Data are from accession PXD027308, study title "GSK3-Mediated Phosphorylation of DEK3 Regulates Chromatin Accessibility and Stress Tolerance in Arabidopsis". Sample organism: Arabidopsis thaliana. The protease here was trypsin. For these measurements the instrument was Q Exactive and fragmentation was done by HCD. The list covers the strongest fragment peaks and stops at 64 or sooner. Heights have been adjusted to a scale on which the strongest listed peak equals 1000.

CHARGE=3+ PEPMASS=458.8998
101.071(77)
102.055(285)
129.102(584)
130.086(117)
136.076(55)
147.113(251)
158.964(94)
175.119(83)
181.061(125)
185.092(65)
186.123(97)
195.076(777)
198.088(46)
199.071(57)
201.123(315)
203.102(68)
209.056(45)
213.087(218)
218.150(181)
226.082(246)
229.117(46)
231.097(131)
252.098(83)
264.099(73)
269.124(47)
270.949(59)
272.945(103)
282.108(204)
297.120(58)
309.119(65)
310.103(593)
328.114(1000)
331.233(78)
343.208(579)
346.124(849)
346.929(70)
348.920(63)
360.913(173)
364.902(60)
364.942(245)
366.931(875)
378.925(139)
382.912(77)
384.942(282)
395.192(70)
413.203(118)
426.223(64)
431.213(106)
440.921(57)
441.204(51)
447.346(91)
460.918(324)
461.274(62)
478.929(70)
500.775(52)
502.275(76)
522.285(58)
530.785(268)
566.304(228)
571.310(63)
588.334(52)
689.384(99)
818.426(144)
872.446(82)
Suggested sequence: ENAGGKETQELAK
How sure: almost certain
Next best: none close
Formula: C56H95N17O23
Monoisotopic mass: 1373.6787 Da
Precursor mass error: -0.8 ppm
Explained intensity: 26%
Cleavages seen: 9 of 12
Observed mass: 1373.678 Da
Interpreted peaks: y(1)-18 = 129.102, y(2)-17 = 201.123, a(1) = 102.055, y(10)^2+ = 530.785, y(1) = 147.113, b(2)-18 = 226.082, y(11)^2+ = 566.304, y(2) = 218.150, y(7) = 818.426, y(1)-17 = 130.086, y(6) = 689.384, y(3) = 331.233, Imm-Q = 101.071, y(9)^2+ = 502.275, y(5)-17 = 571.310, b(3)-18 = 297.120, y(5) = 588.334